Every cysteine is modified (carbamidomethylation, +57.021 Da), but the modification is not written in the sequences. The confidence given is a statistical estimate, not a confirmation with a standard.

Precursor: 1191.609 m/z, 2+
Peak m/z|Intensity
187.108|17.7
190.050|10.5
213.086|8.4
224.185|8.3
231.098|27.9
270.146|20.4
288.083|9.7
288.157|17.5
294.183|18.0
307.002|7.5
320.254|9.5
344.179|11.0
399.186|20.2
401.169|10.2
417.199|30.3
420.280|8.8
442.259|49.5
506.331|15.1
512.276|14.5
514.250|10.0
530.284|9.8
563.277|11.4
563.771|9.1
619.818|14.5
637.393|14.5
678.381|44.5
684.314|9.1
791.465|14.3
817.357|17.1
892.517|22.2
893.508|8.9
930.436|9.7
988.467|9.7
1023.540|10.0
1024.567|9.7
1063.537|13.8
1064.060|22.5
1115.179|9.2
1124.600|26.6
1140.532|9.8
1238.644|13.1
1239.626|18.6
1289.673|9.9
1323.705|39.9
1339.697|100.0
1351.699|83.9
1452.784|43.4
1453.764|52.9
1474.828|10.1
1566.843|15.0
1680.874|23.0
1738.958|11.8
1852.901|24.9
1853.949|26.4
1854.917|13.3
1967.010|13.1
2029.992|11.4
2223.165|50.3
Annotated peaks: 294.183 y2 | 506.331 y4 | 678.381 y6 | 791.465 y7 | 892.517 y8 | 1023.540 y9 | 1124.600 y10 | 1238.644 y11 | 619.818 y11(2+) | 1339.697 y12 | 1452.784 y13 | 1680.874 y15 | 1852.901 y17 | 187.108 b2 | 288.157 b3 | 417.199 b4 | 530.284 b5 | 817.357 b8 | 930.436 b9 | 270.146 b3-H2O | 399.186 b4-H2O | 512.276 b5-H2O | 684.314 b7-H2O | 213.086 internal TE-H2O | 231.098 internal TE | 288.083 internal N[Deamidated]GD | 344.179 internal TEL | 401.169 internal LN[Deamidated]GD
Putative peptide: SVTELN[Deamidated]GDIITNTMTLGDIVFK (confidence 0.95)
Modifications: deamidation on N6; Explained intensity: 51%; Bonds covered: 16 of 21

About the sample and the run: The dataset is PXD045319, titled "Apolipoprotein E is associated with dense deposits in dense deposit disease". Species of origin: Homo sapiens. Protein cleavage by trypsin.